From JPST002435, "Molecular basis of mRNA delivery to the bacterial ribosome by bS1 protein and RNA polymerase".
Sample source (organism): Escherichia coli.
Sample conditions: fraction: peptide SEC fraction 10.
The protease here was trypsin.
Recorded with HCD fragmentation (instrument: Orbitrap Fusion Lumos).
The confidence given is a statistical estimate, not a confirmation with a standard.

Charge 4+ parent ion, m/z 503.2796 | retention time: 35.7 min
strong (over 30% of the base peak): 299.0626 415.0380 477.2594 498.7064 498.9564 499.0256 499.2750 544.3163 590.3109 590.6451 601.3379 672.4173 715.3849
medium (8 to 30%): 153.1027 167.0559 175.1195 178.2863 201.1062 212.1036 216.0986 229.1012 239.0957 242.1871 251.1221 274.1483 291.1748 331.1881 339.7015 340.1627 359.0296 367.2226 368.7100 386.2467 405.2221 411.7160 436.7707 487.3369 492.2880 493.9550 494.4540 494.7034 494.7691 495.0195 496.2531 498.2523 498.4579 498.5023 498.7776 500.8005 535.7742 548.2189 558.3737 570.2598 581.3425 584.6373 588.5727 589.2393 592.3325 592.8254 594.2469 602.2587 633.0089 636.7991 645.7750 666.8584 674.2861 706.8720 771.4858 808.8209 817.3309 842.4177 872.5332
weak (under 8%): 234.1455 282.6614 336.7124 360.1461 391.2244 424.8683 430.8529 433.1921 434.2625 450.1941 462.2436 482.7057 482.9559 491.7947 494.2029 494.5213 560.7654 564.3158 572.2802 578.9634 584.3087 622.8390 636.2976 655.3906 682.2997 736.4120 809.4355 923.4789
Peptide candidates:
1. IKPNQPMNSQTVNAALKR - 0.99
Modifications: none
Elemental formula: C85H148N28O26S
Share of listed intensity explained: 52%
Bonds covered: 13 of 17
Source protein: Prophage integrase IntA (intA, P32053)
Location: 310-327
Taxon: Escherichia coli
Observed mass: 2009.089 Da
Order not fixed by the main ion series: P3-Q5, A15-K17
Peak assignments:
| m/z | ion |
|---|---|
| 175.1195 | y1 |
| 201.1062 | internal PM-CO |
| 212.1036 | internal PN |
| 216.0986 | internal SQ |
| 229.1012 | internal PM |
| 242.1871 | b2 |
| 282.6614 | b5-NH3^2+ |
| 291.1748 | b5^2+ |
| 331.1881 | b6-NH3^2+ |
| 336.7124 | y6^2+ |
| 339.7015 | b6^2+ |
| 340.1627 | internal PNQ |
| 386.2467 | y7^2+ |
| 405.2221 | b7^2+ |
| 436.7707 | y8^2+ |
| 462.2436 | b8^2+ |
| 477.2594 | y13^3+ |
| 487.3369 | y4 |
| 491.7947 | y9-H2O^2+ |
| 492.2880 | y9-NH3^2+ |
| 498.7776 | prec-H2O^4+ |
| 499.0256 | prec-NH3^4+ |
| 499.2750 | prec-NH3^4+ M+1 |
| 500.8005 | y9^2+ |
| 544.3163 | y10^2+ |
| 558.3737 | y5 |
| 564.3158 | b5-NH3 |
| 581.3425 | b5 |
| 590.3109 | y16^3+ |
| 590.6451 | y16^3+ M+1 |
| 592.3325 | y11-H2O^2+ |
| 592.8254 | y11-NH3^2+ |
| 601.3379 | y11^2+ |
| 633.0089 | y17^3+ |
| 655.3906 | y6-NH3 |
| 666.8584 | y12^2+ |
| 672.4173 | y6 |
| 682.2997 | internal PNQPMN |
| 706.8720 | y13-NH3^2+ |
| 715.3849 | y13^2+ |
| 771.4858 | y7 |
| 809.4355 | b7 |
| 872.5332 | y8 |
| 923.4789 | b8 |